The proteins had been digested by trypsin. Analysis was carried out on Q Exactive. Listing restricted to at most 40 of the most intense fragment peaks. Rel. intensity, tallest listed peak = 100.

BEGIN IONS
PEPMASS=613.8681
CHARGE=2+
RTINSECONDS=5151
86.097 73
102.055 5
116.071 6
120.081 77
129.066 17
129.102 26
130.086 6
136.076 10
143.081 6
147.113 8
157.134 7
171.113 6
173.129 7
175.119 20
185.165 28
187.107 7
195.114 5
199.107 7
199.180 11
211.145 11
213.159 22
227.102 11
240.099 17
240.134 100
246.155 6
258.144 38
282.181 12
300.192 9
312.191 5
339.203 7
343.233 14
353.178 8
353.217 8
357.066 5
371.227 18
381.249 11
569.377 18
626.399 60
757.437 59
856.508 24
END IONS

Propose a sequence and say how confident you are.
ASVLVMGPLLAR
Confidence: confident, 99%

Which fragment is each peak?
86.097 [immonium L/I]; 175.119 [y1]; 185.165 [int. VL-CO]; 187.107 [int. SV]; 211.145 [int. PL]; 213.159 [int. VL]; 240.134 [b3-H2O]; 246.155 [y2]; 258.144 [b3]; 282.181 [int. SVL-H2O]; 300.192 [int. SVL]; 343.233 [a4]; 353.217 [b4-H2O]; 371.227 [b4]; 381.249 [int. GPLL]; 569.377 [y5]; 626.399 [y6]; 757.437 [y7]; 856.508 [y8]